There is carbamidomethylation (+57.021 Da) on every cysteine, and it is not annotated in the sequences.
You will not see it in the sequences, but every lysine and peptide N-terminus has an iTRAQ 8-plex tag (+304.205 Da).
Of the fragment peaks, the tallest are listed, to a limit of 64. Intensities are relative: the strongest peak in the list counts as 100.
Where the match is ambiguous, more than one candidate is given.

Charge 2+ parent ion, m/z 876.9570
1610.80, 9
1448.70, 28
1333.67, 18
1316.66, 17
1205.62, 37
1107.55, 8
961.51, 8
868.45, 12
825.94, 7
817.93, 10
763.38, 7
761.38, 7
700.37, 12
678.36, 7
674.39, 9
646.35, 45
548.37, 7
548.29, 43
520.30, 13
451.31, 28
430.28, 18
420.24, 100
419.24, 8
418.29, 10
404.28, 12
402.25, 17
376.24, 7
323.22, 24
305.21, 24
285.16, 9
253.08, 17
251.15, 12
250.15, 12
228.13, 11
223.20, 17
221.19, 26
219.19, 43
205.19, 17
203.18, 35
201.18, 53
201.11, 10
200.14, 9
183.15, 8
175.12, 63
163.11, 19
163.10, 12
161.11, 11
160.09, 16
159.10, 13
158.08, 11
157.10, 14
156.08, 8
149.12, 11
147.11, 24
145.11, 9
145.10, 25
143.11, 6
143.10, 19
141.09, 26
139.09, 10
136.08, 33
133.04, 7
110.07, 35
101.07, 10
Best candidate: DQPFSIDSEGVVR, probability 99%
Mods: only the fixed ones | Mass error: -0.1 ppm | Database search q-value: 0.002 | Protein: Calsyntenin-1 (C7M84_003008, A0A3R7MBJ8) | Species: Penaeus vannamei | Order not fixed by the main ion series: P3-F4, S5-I6, S8-E9, G10-V12
Peak assignments:
101.07 imm(Q)
175.12 y1
420.24 b1
430.28 y4
520.30 a2
548.29 b2
646.35 y6
761.38 y7
868.45 p-NH3++
961.51 y9
1107.55 b7
1205.62 y11
1316.66 y12-NH3
1333.67 y12

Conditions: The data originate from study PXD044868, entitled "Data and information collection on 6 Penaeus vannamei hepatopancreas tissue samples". Sample: Penaeus vannamei. The sample: material: hepatopancreas; treatment: white spot syndrome virus infection; time: 12 h post infection. For digestion, trypsin was used. The instrument was Q Exactive HF.